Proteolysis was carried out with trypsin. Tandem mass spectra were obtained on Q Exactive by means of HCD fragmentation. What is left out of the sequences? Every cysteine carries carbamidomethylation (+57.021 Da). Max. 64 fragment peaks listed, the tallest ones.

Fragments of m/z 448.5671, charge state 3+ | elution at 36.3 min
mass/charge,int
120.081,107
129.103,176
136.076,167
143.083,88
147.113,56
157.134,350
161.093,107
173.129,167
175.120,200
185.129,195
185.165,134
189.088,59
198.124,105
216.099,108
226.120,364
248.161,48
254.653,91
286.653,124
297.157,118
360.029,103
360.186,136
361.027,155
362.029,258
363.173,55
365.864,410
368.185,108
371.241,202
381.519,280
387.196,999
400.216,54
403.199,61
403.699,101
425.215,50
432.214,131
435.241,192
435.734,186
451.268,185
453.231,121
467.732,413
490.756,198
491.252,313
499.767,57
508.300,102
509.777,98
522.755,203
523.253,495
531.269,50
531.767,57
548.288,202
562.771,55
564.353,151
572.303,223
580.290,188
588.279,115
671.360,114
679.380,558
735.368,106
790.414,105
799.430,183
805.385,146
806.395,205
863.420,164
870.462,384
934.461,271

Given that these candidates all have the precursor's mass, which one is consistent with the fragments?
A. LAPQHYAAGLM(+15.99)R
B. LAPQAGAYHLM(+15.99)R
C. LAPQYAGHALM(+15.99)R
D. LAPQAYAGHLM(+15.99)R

B

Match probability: 99%
Fragment assignments: y10^3 at 387.196, y9-NH3^2 at 523.253, y8^2 at 467.732, y8-CH4SO at 870.462, a2 at 157.134, y8 at 934.461, y4 at 572.303, y6 at 806.395, y3-CH4SO at 371.241, y10-CH4SO^2 at 548.288, y1 at 175.120, b2 at 185.129, y3 at 435.241, y10^2 at 580.290, y8-CH4SO^2 at 435.734, y7-CH4SO at 799.430, imm(Y) at 136.076, y7 at 863.420, y7^2 at 432.214, y4^2 at 286.653, internal APQ at 297.157, internal PQAGAY at 588.279, y5^2 at 368.185, y5 at 735.368, y4-CH4SO at 508.300, y6^2 at 403.699, y4-CH4SO^2 at 254.653, y9-CH4SO^2 at 499.767, y9^2 at 531.767, y7-CH4SO^2 at 400.216, internal PQAGA at 425.215